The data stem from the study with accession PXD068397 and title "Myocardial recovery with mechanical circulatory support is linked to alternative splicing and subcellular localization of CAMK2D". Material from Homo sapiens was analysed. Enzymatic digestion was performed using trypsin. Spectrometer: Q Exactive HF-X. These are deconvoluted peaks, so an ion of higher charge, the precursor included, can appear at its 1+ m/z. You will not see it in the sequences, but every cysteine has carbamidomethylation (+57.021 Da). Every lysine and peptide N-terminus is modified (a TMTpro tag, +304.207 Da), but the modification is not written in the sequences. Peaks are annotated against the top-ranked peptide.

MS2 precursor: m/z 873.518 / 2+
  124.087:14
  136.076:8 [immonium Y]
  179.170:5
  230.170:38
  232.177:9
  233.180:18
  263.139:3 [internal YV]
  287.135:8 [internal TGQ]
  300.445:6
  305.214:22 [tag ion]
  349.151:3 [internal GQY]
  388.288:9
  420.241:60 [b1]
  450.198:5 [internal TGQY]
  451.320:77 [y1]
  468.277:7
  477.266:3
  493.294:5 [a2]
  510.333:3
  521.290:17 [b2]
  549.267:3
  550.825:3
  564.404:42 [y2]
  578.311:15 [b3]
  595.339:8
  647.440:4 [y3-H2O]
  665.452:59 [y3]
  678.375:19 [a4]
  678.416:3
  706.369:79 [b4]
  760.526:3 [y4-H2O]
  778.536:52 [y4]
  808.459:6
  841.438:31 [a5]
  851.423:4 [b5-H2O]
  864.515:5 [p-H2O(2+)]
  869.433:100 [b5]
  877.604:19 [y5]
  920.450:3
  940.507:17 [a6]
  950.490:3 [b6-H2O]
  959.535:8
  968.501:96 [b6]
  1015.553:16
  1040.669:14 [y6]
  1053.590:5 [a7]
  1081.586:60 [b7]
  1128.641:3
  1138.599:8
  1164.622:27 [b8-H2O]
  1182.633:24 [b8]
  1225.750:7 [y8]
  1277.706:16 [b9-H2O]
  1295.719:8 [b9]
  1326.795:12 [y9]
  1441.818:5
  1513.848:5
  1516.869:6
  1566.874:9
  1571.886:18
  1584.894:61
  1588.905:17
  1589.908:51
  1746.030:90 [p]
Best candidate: DTGQYVLTLK
Reliability: 0.99
Alternative assignments: none
Matched intensity: 75%
Backbone bonds with an ion: 9 of 9
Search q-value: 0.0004
Protein's organism: Homo sapiens
Measured neutral mass: 1745.021 Da